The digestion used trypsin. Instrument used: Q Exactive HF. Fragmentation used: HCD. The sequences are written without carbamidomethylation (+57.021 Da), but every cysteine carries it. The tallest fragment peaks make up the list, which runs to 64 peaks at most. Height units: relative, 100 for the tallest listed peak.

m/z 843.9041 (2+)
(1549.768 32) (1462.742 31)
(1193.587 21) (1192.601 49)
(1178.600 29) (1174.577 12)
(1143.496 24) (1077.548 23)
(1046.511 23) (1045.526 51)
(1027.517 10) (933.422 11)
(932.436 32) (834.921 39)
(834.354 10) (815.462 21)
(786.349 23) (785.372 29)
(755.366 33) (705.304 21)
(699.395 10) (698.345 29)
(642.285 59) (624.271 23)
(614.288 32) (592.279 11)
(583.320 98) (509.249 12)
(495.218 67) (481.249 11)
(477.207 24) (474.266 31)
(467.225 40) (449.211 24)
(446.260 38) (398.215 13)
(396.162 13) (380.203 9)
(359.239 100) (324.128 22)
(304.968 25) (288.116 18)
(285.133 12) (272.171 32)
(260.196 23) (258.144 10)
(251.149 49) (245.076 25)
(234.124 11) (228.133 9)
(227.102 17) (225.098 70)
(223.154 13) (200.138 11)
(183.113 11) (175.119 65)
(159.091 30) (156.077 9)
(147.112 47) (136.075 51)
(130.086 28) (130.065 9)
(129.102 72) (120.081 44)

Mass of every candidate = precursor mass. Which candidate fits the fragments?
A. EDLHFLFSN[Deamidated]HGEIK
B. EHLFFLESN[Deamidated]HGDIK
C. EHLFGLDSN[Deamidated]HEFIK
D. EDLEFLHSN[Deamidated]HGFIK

A: EDLHFLFSN[Deamidated]HGEIK. How many b and y ions does each candidate match? 13 for A, 2 for B, 2 for C and 3 for D.

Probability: 99%
Annotation:
ion	m/z
y_1	147.112
y_2	260.196
y_4	446.260
y_5	583.320
y_6	698.345
y_7	785.372
y_8	932.436
y_9	1045.526
y_10	1192.601
b_2	245.076
b_4	495.218
b_5	642.285
b_6	755.366
y_1-H2O	129.102
y_1-NH3	130.086
y_9-H2O	1027.517
y_10-H2O	1174.577
b_4-H2O	477.207
b_5-H2O	624.271
b_12-H2O^2+	705.304
a_4	467.225
a_5	614.288
int HGE	324.128
int LHF	398.215
Imm-F	120.081